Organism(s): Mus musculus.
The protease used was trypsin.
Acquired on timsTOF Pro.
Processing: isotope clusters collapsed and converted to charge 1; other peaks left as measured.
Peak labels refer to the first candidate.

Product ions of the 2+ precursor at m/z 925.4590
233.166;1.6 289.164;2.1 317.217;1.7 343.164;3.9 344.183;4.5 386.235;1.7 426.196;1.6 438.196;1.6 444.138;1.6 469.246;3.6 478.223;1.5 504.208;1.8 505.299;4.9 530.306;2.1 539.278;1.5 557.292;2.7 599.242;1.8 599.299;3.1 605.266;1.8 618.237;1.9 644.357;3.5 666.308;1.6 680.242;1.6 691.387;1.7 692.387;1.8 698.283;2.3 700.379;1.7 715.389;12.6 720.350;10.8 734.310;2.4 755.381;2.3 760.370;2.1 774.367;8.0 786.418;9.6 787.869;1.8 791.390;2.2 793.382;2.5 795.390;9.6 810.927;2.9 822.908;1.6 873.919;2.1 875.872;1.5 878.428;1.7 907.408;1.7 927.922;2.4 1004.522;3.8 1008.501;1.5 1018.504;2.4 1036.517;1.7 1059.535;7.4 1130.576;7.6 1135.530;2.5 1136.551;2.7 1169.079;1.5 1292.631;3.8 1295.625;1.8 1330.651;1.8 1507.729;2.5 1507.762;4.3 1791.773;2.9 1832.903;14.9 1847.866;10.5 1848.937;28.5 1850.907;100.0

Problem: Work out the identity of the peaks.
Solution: 715.389 y6; 720.350 b5; 786.418 y7; 774.367 b6-NH3; 1130.576 y10; 1059.535 y9; 1507.762 y12; 343.164 b3; 644.357 y5; 810.927 y13++; 557.292 b4; 1135.530 b9; 791.390 b6; 289.164 y2; 530.306 y4; 878.428 b7; 539.278 b4-H2O

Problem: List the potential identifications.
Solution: DNIK(+86.04)YASWAANQINR
Confidence: 90%

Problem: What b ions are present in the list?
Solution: b3, b4, b5, b6, b7 and b9.

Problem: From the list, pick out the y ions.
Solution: y2, y4, y5, y6, y7, y9, y10, y12 and y13.

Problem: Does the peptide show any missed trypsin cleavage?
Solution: None present.

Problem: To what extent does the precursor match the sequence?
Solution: Compared with the calculated m/z (925.4632), the error amounts to -4.5 ppm.